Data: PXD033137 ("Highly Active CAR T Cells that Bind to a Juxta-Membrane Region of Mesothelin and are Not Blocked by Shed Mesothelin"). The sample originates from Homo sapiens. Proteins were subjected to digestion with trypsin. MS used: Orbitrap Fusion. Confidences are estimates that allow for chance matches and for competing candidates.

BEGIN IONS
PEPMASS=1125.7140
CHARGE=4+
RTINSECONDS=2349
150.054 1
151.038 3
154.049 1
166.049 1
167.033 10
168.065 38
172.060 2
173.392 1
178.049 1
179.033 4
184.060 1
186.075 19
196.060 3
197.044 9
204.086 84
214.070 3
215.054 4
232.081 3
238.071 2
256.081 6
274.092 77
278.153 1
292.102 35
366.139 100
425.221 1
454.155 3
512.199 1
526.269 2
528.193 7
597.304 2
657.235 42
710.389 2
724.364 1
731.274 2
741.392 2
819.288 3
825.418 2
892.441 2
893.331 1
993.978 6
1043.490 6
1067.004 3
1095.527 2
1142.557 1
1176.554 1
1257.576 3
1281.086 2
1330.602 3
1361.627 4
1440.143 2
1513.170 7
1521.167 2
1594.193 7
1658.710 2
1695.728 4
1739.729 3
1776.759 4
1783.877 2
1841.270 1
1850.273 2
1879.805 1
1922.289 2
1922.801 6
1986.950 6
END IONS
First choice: ALSQQN(HexNAc5Hex6Fuc1NeuAc2)VSMDLATFMK (prob. 90%)
Modifications: an N-glycan of composition HexNAc5Hex6Fuc1NeuAc2 on N6
Elemental formula: C180H295N27O100S2
Protein match: Mesothelin (MSLN, Q13421)
Protein positions: 518-533
Protein's organism: Homo sapiens
Peaks accounted for:
- HexNAc-2H2O, 168.065
- HexNAc-H2O, 186.075
- HexNAc, 204.086
- NeuAc-H2O, 274.092
- y2, 278.153
- NeuAc, 292.102
- HexHexNAc, 366.139
- y3, 425.221
- HexHexNAcFuc, 512.199
- y4, 526.269
- Hex2HexNAc, 528.193
- y5, 597.304
- HexHexNAcNeuAc, 657.235
- y6, 710.389
- b7-NH3, 724.364
- b7, 741.392
- y7, 825.418
- Y0^2, 892.441
- Y1^2, 993.978
- y9, 1043.490
- Y1+Fuc^2, 1067.004
- Y2^2, 1095.527
- y10, 1142.557
- Y3^2, 1176.554
- Y4^2, 1257.576
- Y0, 1783.877
- Y1, 1986.950